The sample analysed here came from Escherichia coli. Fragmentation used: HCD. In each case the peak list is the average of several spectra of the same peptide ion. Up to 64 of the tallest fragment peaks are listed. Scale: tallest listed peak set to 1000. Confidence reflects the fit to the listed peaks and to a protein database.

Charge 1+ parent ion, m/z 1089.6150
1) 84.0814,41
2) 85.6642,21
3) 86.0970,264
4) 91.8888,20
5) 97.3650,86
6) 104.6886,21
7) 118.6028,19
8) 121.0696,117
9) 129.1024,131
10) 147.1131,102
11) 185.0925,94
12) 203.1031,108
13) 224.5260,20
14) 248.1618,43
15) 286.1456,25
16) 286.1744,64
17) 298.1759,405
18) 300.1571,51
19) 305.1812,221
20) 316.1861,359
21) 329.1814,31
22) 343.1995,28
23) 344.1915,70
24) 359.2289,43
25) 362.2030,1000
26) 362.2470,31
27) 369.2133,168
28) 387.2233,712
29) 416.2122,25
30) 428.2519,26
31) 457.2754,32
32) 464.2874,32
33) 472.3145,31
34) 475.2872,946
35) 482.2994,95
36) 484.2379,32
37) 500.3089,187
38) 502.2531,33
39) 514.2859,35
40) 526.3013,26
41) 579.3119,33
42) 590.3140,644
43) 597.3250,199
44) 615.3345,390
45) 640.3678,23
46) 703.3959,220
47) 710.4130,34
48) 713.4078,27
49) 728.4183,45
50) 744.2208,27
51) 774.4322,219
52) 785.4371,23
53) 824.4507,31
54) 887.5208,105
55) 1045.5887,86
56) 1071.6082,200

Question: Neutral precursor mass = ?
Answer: Neutral mass = 1 × (m/z − 1.00728) = 1088.608 Da.

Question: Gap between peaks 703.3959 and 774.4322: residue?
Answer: The two peaks differ by 71.0363; this matches alanine (A), residue mass 71.0371.

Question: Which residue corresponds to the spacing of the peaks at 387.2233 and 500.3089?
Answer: The distance between the peaks is 113.0856, which fits the residue mass of leucine or isoleucine (L/I), 113.0841.

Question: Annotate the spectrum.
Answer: 147.1131 (y1), 248.1618 (y2), 305.1812 (y3), 362.2030 (y4), 475.2872 (y5), 590.3140 (y6), 703.3959 (y7), 774.4322 (y8), 887.5208 (y9), 203.1031 (b2), 316.1861 (b3), 387.2233 (b4), 500.3089 (b5), 615.3345 (b6), 728.4183 (b7), 785.4371 (b8), 129.1024 (y1-H2O), 344.1915 (y4-H2O), 457.2754 (y5-H2O), 482.2994 (b5-H2O), 597.3250 (b6-H2O), 710.4130 (b7-H2O), 824.4507 (b9-H2O), 359.2289 (a4), 472.3145 (a5), 1071.6082 (prec-H2O), 286.1744 (int(TLA)), 300.1571 (int(AID)), 329.1814 (int(IGGT)), 84.0814 (imm(K-NH3)), 86.0970 (imm(L/I))

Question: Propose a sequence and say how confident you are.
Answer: TTLAIDIGGTK - 99%

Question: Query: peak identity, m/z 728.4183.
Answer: m/z 728.4183 is b7: the first 7 residues (TTLAIDI), charge 1+.

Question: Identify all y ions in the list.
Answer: y1, y2, y3, y4, y5, y6, y7, y8 and y9.